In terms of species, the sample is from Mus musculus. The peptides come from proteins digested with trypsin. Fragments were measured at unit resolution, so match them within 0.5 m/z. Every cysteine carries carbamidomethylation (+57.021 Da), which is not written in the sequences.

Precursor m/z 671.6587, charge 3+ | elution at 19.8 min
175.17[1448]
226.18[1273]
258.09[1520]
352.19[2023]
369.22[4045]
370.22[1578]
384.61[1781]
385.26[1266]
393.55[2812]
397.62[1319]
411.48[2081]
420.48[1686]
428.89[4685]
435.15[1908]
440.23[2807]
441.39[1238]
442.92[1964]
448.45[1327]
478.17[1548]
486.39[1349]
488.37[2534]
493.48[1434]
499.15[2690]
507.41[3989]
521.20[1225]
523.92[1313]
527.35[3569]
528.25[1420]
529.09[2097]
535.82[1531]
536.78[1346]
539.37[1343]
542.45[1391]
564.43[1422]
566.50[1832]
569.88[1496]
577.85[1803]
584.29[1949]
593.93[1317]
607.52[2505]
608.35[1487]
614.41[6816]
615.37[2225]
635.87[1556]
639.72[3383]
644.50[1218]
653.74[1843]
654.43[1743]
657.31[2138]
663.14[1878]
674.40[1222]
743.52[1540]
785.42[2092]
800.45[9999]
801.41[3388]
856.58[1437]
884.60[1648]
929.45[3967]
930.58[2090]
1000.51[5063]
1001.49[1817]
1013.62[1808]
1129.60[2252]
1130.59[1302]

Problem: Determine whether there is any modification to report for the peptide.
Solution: No, none.

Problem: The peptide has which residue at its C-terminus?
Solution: R (arginine).

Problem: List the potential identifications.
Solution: KRDQEQVEAEGESSAPPR - almost certain

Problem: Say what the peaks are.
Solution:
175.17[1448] y1
226.18[1273] ?
258.09[1520] ?
352.19[2023] y3-17
369.22[4045] y3
370.22[1578] ?
384.61[1781] ?
385.26[1266] ?
393.55[2812] ?
397.62[1319] ?
411.48[2081] ?
420.48[1686] ?
428.89[4685] ?
435.15[1908] ?
440.23[2807] y4
441.39[1238] ?
442.92[1964] b7^2
448.45[1327] ?
478.17[1548] ?
486.39[1349] ?
488.37[2534] ?
493.48[1434] ?
499.15[2690] ?
507.41[3989] b8^2
521.20[1225] ?
523.92[1313] ?
527.35[3569] y5
528.25[1420] ?
529.09[2097] ?
535.82[1531] ?
536.78[1346] ?
539.37[1343] ?
542.45[1391] ?
564.43[1422] ?
566.50[1832] ?
569.88[1496] ?
577.85[1803] ?
584.29[1949] ?
593.93[1317] ?
607.52[2505] b10^2
608.35[1487] ?
614.41[6816] y6
615.37[2225] y6 isotope
635.87[1556] b11^2
639.72[3383] ?
644.50[1218] ?
653.74[1843] ?
654.43[1743] ?
657.31[2138] b5
663.14[1878] ?
674.40[1222] ?
743.52[1540] y14^2 or y7
785.42[2092] b6
800.45[9999] y8
801.41[3388] y8 isotope
856.58[1437] ?
884.60[1648] b7
929.45[3967] y9
930.58[2090] y9 isotope
1000.51[5063] y10
1001.49[1817] y10 isotope
1013.62[1808] b8
1129.60[2252] y11
1130.59[1302] y11 isotope

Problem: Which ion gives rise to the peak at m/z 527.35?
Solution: m/z 527.35 is due to y5, that is, the last 5 residues (SAPPR), charge 1+.

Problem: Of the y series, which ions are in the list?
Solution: y1, y3, y4, y5, y6, y8, y9, y10 and y11.

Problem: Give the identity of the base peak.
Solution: For m/z 800.45, the assignment is y8: the last 8 residues (GESSAPPR), charge 1+.